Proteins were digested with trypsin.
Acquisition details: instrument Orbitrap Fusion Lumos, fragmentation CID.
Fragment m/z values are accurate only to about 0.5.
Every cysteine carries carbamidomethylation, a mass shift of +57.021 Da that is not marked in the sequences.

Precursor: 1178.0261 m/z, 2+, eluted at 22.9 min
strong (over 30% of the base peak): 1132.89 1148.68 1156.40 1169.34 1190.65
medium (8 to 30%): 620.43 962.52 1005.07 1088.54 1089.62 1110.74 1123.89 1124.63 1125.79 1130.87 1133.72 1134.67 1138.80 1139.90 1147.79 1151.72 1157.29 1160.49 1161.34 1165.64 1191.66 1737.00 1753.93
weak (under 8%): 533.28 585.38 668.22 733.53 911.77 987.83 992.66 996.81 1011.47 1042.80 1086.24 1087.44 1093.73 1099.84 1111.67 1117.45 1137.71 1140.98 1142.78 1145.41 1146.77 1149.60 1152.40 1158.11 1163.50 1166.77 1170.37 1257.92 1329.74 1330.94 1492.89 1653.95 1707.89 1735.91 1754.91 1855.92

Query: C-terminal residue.
It is arginine (R).

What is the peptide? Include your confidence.
VSCHTTCYRPTCVISTCPR
Reliability: very high, 99%

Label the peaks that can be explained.
parent-H2O++ (1169.34) | y10 (1190.65) | y10 isotope (1191.66) | b9 (1165.64) | y16++ (1005.07) | b14 isotope (1737.00) | b16++ (962.52) | y5 (620.43) | b6-H2O (668.22) | y11-NH3 (1329.74) | b14 (1735.91) | b9 isotope (1166.77) | y8 (992.66) | y6 (733.53) | b5 (585.38) | y4 (533.28)